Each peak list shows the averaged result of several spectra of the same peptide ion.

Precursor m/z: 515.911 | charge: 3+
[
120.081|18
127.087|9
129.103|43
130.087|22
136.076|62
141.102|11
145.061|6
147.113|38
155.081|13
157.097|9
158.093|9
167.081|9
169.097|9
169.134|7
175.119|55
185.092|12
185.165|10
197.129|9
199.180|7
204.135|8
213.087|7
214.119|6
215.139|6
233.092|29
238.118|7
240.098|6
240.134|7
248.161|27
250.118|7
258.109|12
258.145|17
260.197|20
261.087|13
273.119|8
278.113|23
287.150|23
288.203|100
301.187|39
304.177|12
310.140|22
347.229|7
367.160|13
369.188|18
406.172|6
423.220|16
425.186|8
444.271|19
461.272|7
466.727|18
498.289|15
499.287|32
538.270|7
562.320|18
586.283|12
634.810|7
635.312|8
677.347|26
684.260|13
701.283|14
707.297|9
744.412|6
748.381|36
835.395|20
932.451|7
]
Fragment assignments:
129.10,y1-H2O
130.09,y1-NH3
136.08,imm. Y
147.11,y1
248.16,y2
250.12,a2
261.09,b2-NH3
278.11,b2
310.14,internal-PPN(+0.98)
347.23,y3
367.16,internal-PPN(+0.98)G
423.22,y8 2+
461.27,y4
562.32,y5
586.28,y12 2+
634.81,y13 2+
635.31,y13 2+ 13C
677.35,y6
684.26,b7-NH3
701.28,b7
748.38,y7
Leading candidate: YNPPN(+0.98)GGPADTNVTK
Confidence in the match: very strong
From protein: Phosphoglucomutase (pgm, P36938); Residues whose order the peaks leave open: Y1-N2, P4-G7

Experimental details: The origin of the sample is Escherichia coli. The spectra were recorded with HCD fragmentation.